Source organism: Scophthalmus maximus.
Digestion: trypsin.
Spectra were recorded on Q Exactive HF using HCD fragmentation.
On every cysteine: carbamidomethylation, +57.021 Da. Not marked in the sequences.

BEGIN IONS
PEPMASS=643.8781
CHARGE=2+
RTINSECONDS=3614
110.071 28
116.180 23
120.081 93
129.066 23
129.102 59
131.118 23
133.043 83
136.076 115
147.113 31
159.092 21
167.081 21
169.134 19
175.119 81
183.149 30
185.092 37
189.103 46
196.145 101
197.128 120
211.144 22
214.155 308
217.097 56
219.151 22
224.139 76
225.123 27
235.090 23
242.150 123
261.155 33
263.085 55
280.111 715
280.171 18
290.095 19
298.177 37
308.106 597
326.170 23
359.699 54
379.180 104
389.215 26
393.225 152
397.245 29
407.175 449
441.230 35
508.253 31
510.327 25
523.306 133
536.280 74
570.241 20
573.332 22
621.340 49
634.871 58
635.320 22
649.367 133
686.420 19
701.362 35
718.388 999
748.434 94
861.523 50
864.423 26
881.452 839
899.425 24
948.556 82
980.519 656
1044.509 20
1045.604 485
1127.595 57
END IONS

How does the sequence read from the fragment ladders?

From precursor m/z 643.8781 and charge 2+, the neutral mass comes to 1285.742 Da.

y ions, from the C-terminus, starting at water plus a proton (19.018):
y1 147.113: +128.095 = K
y? 261.155: +114.042 = possibly N, or G + G
y? 389.215: +128.060 = Q
y? 536.280: +147.065 = F
y? 649.367: +113.087 = L/I
y? 748.434: +99.067 = V
y? 861.523: +113.089 = L/I
y? 948.556: +87.033 = S
y? 1045.604: +97.048 = P
Last y ion to whole peptide (MH+): 241.14 = possibly L/I + Q

So far the sequence reads [241.14 Da]PSLVLFQ[114.042 Da]K, with masses in place of the unread parts. I and L are not distinguished.

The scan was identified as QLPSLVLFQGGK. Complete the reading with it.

QL accounts for the 241.14 gap (calc. 241.143).
GG accounts for the 114.042 gap (calc. 114.043).
Total: 1285.739 Da calculated, 1285.742 Da from the precursor.

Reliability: 99%
Peaks accounted for: 120.081: immonium F, 129.102: y(1)-H2O, 147.113: y(1), 214.155: a(2), 224.139: b(2)-H2O, 225.123: b(2)-NH3, 242.150: b(2), 261.155: y(3), 298.177: int LPS, 389.215: y(4), 397.245: int PSLV, 510.327: int PSLVL, 523.306: y(10)^2+, 536.280: y(5), 634.871: prec-H2O^2+, 649.367: y(6), 748.434: y(7), 861.523: y(8), 948.556: y(9), 1045.604: y(10)